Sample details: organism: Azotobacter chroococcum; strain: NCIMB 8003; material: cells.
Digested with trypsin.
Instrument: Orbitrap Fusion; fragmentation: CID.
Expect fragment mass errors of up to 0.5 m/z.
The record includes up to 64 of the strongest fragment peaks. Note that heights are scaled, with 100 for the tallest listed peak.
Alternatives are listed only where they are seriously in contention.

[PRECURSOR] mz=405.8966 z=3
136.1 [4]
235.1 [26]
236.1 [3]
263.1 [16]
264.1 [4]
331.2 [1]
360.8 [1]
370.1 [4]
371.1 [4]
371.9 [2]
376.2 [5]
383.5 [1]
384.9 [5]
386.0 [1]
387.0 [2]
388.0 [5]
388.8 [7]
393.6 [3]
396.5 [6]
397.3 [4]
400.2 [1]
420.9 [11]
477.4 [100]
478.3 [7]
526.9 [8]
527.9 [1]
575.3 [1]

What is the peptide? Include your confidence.
1. YVLVGHSERR: 98%

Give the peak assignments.
477.4 -> y8++, 235.1 -> a2, 263.1 -> b2, 420.9 -> y7++, 526.9 -> y9++, 376.2 -> b3, 371.1 -> y6++

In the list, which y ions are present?
y6, y7, y8 and y9.

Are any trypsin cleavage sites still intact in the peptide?
missed=1; after R9.